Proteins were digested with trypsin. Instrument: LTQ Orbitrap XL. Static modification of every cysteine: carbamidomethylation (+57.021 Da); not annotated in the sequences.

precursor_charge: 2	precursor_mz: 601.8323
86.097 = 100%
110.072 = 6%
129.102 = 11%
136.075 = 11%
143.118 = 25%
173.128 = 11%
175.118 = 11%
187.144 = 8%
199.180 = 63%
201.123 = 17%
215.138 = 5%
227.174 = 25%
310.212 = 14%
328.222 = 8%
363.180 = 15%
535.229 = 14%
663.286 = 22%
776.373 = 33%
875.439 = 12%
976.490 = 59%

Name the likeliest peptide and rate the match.
IITVLQGDGMR
Conf.: 99%

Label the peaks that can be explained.
L/I immonium (86.097) | a2 (199.180) | y9 (976.490) | y7 (776.373) | b2 (227.174) | y6 (663.286) | internal TV (201.123) | y3 (363.180) | y5 (535.229) | b3-H2O (310.212) | y8 (875.439) | internal TV-CO (173.128) | y1 (175.118) | internal IT-CO (187.144) | b3 (328.222) | internal IT (215.138)

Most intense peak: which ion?
The ion observed at m/z 86.097 is L/I immonium. It represents the immonium ion of leucine or isoleucine.

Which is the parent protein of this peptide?
Uncharacterized 21.2 kDa protein in hutC 3'region (P24696), residues 62 to 72 (shared; other genes: 23).

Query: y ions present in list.
y1, y3, y5, y6, y7, y8 and y9.

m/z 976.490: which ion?
The peak at m/z 976.490 is y9: the last 9 residues (TVLQGDGMR), charge 1+.